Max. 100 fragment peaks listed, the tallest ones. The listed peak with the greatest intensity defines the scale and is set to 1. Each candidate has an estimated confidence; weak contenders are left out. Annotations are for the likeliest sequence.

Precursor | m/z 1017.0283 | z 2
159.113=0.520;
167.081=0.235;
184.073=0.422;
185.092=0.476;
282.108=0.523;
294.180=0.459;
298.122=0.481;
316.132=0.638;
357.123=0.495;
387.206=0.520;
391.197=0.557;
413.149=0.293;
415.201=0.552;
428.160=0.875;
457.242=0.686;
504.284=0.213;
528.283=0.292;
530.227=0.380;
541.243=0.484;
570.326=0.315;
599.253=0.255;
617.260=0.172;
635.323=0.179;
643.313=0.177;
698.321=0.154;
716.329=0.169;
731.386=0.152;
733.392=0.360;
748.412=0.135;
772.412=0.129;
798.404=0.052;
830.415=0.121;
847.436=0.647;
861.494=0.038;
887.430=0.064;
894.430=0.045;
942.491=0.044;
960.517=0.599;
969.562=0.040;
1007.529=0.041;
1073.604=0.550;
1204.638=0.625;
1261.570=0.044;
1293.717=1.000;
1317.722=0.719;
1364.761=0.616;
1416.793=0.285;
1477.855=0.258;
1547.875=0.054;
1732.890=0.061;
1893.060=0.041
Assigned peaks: 294.180: y2+, 457.242: y3+, 570.326: y4+, 733.392: y5+, 847.436: y6+, 960.517: y7+, 1073.604: y8+, 1204.638: y9+, 1317.722: y10+, 1416.793: y11+, 617.260: b6+, 716.329: b7+, 830.415: y6-NH3+, 599.253: b6-H2O+, 698.321: b7-H2O+, 159.113: a2+, 298.122: internal PSM-H2O, 316.132: internal PSM, 391.197: internal LNY, 415.201: internal PSMV, 504.284: internal LLNY, 528.283: internal PSMVL
Match: SVDPSMVLMLLNYLYFK (confidence 99%)
Mods: none; Elemental formula: C96H149N19O25S2; Calculated mass: 2032.0413 Da; Precursor mass error: +0.3 ppm; Intensity explained: 54%; Species: Salmo salar; Precursor neutral mass: 2032.042 Da; Residues whose order the peaks leave open: S1-M6, F16-K17

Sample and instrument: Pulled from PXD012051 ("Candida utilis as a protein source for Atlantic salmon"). The sample was prepared from Salmo salar. The sample was digested using trypsin. Which instrument? Q Exactive.